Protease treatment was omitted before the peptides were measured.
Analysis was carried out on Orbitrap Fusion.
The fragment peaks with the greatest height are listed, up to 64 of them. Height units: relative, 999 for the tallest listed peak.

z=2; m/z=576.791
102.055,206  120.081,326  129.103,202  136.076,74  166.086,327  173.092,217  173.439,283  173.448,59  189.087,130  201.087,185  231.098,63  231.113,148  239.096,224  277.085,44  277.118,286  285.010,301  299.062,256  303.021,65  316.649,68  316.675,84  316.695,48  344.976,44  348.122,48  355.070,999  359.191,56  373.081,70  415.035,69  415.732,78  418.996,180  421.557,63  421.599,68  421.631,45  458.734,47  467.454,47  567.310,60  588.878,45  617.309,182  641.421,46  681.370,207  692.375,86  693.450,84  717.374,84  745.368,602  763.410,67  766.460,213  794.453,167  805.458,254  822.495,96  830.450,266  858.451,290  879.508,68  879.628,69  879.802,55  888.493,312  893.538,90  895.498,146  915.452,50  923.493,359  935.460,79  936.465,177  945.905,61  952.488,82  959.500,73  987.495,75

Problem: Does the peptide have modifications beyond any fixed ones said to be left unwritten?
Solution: Yes, the following: oxidation on M3.

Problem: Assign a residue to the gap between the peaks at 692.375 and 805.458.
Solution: Here the gap is 113.083, a match for leucine or isoleucine (L/I) with its residue mass of 113.084.

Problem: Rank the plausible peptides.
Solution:
1. AEM[+15.9949]IRQIEF (confidence 99%)

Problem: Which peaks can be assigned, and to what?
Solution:
mz,ion
102.06,immonium E
120.08,immonium F
166.09,y1
173.09,a2
201.09,b2
277.12,y2-H2O
348.12,b3
617.31,b5
681.37,b6-CH4SO
692.38,y5
717.37,a6
745.37,b6
794.45,b7-CH4SO
805.46,y6
858.45,b7
888.49,y7-CH4SO
923.49,b8-CH4SO
935.46,y7-NH3
952.49,y7
959.50,a8
987.50,b8

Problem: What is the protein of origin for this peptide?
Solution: LisH domain-containing protein ARMC9 (ARMC9, Q7Z3E5), residues 557 to 565.

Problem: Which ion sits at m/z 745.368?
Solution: Ion: b6. m/z: 745.368. Corresponds to the first 6 residues (AEMIRQ), charge 1+.

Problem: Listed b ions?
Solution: b2, b3, b5, b6, b7 and b8.

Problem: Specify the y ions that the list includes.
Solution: y1, y5, y6 and y7.